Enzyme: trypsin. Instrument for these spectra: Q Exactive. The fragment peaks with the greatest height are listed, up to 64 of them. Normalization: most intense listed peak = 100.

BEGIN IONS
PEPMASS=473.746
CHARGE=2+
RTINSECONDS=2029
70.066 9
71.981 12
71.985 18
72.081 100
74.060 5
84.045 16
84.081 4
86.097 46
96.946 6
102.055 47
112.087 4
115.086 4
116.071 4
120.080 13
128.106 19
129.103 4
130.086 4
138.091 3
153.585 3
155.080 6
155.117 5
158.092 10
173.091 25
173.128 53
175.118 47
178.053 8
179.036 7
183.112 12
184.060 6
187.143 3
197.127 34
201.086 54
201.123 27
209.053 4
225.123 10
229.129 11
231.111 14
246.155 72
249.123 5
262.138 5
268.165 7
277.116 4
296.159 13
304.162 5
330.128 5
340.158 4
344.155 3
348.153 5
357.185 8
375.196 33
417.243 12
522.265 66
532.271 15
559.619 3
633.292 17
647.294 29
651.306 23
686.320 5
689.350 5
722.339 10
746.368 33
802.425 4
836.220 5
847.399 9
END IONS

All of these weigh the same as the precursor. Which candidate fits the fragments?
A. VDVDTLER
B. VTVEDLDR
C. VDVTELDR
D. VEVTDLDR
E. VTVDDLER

E, namely VTVDDLER. Matched b and y fragment ions: 4 for A, 5 for B, 3 for C, 2 for D and 8 for E.

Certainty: secure
Ion assignments: {"72.081": "imm V", "74.060": "imm T", "84.045": "imm E-18", "86.097": "imm L/I", "102.055": "imm E", "112.087": "imm R-17", "158.092": "y_1-17", "173.128": "a_2", "175.118": "y_1", "183.112": "b_2-18", "201.123": "b_2", "304.162": "y_2", "330.128": "VDD internal", "417.243": "y_3", "532.271": "y_4", "647.294": "y_5", "746.368": "y_6", "847.399": "y_7"}